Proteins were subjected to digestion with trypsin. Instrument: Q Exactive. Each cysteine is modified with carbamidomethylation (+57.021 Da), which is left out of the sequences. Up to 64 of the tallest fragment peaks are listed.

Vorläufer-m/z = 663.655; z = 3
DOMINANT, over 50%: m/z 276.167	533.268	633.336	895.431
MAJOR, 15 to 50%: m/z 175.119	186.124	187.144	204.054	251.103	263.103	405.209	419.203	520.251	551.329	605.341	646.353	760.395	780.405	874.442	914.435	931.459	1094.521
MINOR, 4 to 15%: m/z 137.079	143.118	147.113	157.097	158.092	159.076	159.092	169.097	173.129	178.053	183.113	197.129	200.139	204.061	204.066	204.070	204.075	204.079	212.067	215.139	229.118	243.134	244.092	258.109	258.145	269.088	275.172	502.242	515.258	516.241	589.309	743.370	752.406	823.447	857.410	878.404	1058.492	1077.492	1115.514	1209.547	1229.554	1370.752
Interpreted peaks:
* 158.09 = y1-NH3
* 175.12 = y1
* 187.14 = internal TI-CO
* 197.13 = internal TI-H2O
* 215.14 = internal TI
* 258.11 = internal QE
* 263.10 = internal FD
* 276.17 = y2
* 405.21 = y3
* 419.20 = b3
* 502.24 = b4-H2O
* 515.26 = y4-H2O
* 516.24 = y4-NH3
* 520.25 = b4
* 533.27 = y4
* 605.34 = a5
* 633.34 = b5
* 646.35 = y5
* 743.37 = y6-NH3
* 752.41 = a6
* 760.40 = y6
* 780.41 = b6
* 874.44 = y7
* 878.40 = b7-NH3
* 895.43 = b7
* 914.44 = y8-NH3
* 931.46 = y8
* 1058.49 = b8
* 1077.49 = y9-NH3
* 1094.52 = y9
* 1115.51 = b9
* 1209.55 = y10
* 1229.55 = b10
Peptide call: RFDTIFDYGNNLQETR, near certain, 99%
Mods: none
Bonds covered: 13 of 15
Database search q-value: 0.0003
Neutral mass: 1987.943 Da
Specificity: one end was not made by the enzyme
Order not fixed by the main ion series: R1-D3